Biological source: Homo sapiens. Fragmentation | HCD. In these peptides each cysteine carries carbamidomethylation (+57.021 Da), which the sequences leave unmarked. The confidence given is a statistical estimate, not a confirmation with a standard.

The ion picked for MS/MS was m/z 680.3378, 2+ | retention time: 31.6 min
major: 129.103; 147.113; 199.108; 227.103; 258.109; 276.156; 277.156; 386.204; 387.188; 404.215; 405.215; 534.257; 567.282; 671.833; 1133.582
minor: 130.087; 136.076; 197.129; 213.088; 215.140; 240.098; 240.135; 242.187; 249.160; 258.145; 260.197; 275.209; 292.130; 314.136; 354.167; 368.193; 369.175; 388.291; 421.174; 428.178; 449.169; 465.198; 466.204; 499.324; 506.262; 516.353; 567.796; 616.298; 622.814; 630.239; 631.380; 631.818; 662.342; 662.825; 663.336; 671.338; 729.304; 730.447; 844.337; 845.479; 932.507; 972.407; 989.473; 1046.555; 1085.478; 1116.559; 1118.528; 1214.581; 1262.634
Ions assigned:
147.113: y1 +K
275.209: y2 +K
388.291: y3 +L
516.353: y4 +Q
631.380: y5 +D
730.447: y6 +V
845.479: y7 +D
932.507: y8 +S
1046.555: y9 +N
1133.582: y10 +S
1262.634: y11 +E
631.818: y11++
227.103: b2 +PE
314.136: b3 +S
428.178: b4 +N
630.239: b6 +SD
729.304: b7 +V
844.337: b8 +D
1085.478: b10 +QL
129.103: y1-H2O
130.087: y1-NH3
499.324: y4-NH3
1116.559: y10-NH3
622.814: y11-H2O++
199.108: a2
671.338: precursor-H2O++
671.833: precursor-NH3++
242.187: internal LK
Possible peptides: {"PESNSDVDQLKK": "highly likely"}
Mods: none | Chemical formula: C56H94N16O23 | Monoisotopic mass: 1358.6678 Da | From protein: Protection of telomeres protein 1 (POT1, Q9NUX5) | Residues: 279-290 | Species: Homo sapiens | Neutral mass: 1358.661 Da | Order not shown by the fragments: none